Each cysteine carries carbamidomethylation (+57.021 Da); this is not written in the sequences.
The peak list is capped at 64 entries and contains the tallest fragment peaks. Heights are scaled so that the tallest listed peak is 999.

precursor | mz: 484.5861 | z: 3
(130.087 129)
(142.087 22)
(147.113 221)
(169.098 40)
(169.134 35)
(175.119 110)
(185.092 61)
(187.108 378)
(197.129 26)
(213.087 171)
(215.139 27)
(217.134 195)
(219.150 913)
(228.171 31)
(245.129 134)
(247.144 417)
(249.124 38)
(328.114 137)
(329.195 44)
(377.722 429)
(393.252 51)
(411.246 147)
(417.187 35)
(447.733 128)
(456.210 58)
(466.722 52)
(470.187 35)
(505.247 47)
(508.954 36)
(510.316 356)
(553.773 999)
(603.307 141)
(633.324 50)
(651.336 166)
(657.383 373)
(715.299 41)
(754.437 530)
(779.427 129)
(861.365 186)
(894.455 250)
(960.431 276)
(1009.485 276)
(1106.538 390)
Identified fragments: y1 = 147.113, y3 = 393.252, y3 2+ = 197.129, y5 = 651.336, y6 = 779.427, y7 = 894.455, y7 2+ = 447.733, y8 = 1009.485, y8 2+ = 505.247, y9 = 1106.538, y9 2+ = 553.773, y10 2+ = 603.307, b2 = 247.144, y1-NH3 = 130.087, y2-H2O = 228.171, y5-H2O = 633.324, a2 = 219.150, internal PD-CO = 185.092, internal PD = 213.087, internal PDD = 328.114, internal PDDK = 456.210
Putative peptide: VFVPDDKEEFVK
Conf.: very strong
Theoretical neutral mass: 1450.7344 Da; Error: +1.4 ppm; Matched intensity: 58%; Bonds covered: 8 of 11; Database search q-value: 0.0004; Source protein: Myosin-7 (Myh7, Q91Z83); Position in protein: 37-48; Residues whose order the peaks leave open: V1-F2, F10-V11

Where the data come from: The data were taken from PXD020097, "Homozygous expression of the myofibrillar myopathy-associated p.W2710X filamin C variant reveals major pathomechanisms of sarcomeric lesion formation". The sample under study is from Mus musculus. The sample: material: soleus muscle fiber sarcoplasm, laser-microdissected; extract: tryptic digest. Digestion of the proteins employed trypsin. Analysis was carried out on Q Exactive.